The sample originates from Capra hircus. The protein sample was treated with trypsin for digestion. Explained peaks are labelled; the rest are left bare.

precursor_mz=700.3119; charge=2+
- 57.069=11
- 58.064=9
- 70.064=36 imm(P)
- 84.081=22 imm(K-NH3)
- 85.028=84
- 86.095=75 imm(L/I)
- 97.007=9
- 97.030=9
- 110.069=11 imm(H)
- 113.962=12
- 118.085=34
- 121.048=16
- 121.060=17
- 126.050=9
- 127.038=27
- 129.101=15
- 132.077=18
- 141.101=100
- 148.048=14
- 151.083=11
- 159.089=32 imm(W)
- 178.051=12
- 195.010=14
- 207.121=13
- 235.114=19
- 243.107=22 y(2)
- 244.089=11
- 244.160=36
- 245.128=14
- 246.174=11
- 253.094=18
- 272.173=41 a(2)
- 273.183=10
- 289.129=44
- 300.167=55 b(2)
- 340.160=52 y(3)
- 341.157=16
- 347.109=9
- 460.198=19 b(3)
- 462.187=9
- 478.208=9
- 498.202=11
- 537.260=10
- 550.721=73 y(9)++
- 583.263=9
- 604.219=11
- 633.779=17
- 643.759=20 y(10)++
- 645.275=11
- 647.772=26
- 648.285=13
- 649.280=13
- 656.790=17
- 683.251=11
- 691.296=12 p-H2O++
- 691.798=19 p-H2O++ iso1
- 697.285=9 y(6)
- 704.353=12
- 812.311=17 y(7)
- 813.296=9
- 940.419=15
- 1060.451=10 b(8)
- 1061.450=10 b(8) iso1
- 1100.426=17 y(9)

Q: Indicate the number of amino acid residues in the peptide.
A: The peptide has 11 residues.

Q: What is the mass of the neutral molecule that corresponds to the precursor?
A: 1398.609 Da, where the mass equals 2 times (m/z − 1.00728).

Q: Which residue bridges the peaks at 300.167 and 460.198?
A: The two peaks differ by 160.031; this matches cysteine (C) with carbamidomethylation, residue mass 160.031.

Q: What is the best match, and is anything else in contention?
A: IWC(+57.02)KDDQNPHS
Match confidence: 0.99
Other contenders: n/a

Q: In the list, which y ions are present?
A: y2, y3, y6, y7, y9 and y10.

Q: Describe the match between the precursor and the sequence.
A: The m/z should be 700.3066 in theory, so the error is +7.6 ppm.

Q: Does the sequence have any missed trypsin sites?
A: Number missed: 1, directly after K4.